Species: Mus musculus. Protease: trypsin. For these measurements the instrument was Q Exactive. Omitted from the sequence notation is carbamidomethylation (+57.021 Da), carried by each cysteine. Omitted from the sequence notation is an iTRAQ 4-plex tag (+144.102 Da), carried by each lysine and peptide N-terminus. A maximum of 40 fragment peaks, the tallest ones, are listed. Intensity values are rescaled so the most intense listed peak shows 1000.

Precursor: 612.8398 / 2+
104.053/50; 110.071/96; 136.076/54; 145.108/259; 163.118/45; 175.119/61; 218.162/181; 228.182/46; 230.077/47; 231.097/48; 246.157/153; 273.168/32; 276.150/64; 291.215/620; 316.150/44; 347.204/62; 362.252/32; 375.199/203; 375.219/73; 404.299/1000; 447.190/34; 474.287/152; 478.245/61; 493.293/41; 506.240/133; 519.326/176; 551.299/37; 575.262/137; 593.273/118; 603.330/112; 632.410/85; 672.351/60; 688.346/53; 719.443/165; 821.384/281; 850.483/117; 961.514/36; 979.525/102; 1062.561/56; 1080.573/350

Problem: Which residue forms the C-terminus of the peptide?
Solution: K (lysine).

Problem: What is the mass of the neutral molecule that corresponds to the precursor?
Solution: Evaluating 2 × (m/z − 1.00728) gives 1223.665 Da.

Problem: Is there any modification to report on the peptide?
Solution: No modification to report.

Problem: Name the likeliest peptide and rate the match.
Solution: TEMSLDLK
Confidence in the match: 99%

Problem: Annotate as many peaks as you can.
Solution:
291.215  y1
404.299  y2
519.326  y3
632.410  y4
719.443  y5
850.483  y6
979.525  y7
246.157  b1
375.199  b2
506.240  b3
593.273  b4
821.384  b6
961.514  y7-H2O
575.262  b4-H2O
688.346  b5-H2O
218.162  a1
347.204  a2
478.245  a3
316.150  int SLD
447.190  int MSLD
104.053  imm. M
145.108  intact tag

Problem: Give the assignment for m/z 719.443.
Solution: m/z 719.443 represents y5, namely the last 5 residues (SLDLK), charge 1+.